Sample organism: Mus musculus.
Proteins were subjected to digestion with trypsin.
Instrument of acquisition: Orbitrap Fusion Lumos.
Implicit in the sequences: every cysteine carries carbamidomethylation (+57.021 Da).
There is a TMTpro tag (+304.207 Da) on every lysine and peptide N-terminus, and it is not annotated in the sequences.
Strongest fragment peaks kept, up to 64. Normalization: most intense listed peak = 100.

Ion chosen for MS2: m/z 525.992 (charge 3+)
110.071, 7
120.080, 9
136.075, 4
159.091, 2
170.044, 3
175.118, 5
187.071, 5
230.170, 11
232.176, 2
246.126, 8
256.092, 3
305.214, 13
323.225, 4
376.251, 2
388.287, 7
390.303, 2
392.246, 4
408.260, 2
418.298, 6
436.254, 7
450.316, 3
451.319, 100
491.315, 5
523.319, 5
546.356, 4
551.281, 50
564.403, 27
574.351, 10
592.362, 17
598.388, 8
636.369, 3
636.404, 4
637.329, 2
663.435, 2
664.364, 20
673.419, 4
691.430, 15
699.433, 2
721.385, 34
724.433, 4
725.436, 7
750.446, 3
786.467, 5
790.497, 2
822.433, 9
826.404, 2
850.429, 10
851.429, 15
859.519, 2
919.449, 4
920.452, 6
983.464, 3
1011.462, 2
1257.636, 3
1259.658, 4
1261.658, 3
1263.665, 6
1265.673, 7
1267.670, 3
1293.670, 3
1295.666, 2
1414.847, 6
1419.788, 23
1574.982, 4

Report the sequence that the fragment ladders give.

A precursor at m/z 525.992 with charge 3+ means a neutral mass of 1574.954 Da.

y series, C-terminal end first, starting from the mass of water plus a proton (19.018):
y1 451.319: +432.301 = K(+304.21)
y2 598.388: +147.069 = F
y3 699.433: +101.045 = T
y4 786.467: +87.034 = S
Gap from the last y ion to MH+: 789.49 = unidentified residues

b ions in order from the N-terminus, measured from a proton (1.007):
b1 392.246: +391.239 = S with the terminal +304.21
b2 491.315: +99.069 = V
b3 592.362: +101.047 = T
b4 691.430: +99.068 = V
b5 790.497: +99.067 = V

SVTVVSTFK is the matched peptide, and its calculated mass is 1574.953 Da.

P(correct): 99%
Matched peaks: 120.080 -> immonium F | 305.214 -> cleaved tag | 392.246 -> b1 | 451.319 -> y1 | 491.315 -> b2 | 574.351 -> b3-H2O | 592.362 -> b3 | 598.388 -> y2 | 663.435 -> a4 | 673.419 -> b4-H2O | 691.430 -> b4 | 699.433 -> y3 | 786.467 -> y4 | 790.497 -> b5 | 859.519 -> b6-H2O